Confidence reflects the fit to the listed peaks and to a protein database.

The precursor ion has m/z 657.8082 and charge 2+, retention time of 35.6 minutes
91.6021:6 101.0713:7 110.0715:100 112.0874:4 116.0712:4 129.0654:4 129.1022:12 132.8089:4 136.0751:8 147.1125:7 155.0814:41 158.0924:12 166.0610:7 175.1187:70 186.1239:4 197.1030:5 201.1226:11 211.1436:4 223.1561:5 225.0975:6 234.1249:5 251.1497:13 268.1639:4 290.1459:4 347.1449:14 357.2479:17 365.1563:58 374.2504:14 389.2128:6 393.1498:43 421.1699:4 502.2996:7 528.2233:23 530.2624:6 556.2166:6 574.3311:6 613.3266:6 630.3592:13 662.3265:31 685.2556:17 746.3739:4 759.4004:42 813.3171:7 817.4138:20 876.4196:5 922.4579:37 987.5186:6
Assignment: (-17.03)-QGSHYEQLVDR (almost certain)
Modifications: cyclisation to pyroglutamate on the N-terminus
Molecular formula: C56H83N17O20
Theoretical neutral mass: 1313.6000 Da
Error: +1.4 ppm
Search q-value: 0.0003
Order taken from the database: Q1-S3
Explained peaks:
| m/z | ion |
|---|---|
| 175.12 | y1+ |
| 290.15 | y2+ |
| 389.21 | y3+ |
| 502.30 | y4+ |
| 630.36 | y5+ |
| 759.40 | y6+ |
| 922.46 | y7+ |
| 530.26 | y8++ |
| 393.15 | b4+ |
| 556.22 | b5+ |
| 685.26 | b6+ |
| 813.32 | b7+ |
| 158.09 | y1-NH3+ |
| 613.33 | y5-NH3+ |
| 365.16 | a4+ |
| 528.22 | a5+ |
| 197.10 | SH-CO internal |
| 225.10 | SH internal |
| 421.17 | YEQ internal |
| 101.07 | imm. Q |
| 110.07 | imm. H |
| 112.09 | imm. R-NH3 |
| 136.08 | imm. Y |

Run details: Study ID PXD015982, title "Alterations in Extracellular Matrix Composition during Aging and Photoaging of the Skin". The sample originates from Homo sapiens. Proteins were subjected to digestion with trypsin. What were the spectra measured on? LTQ Orbitrap Velos.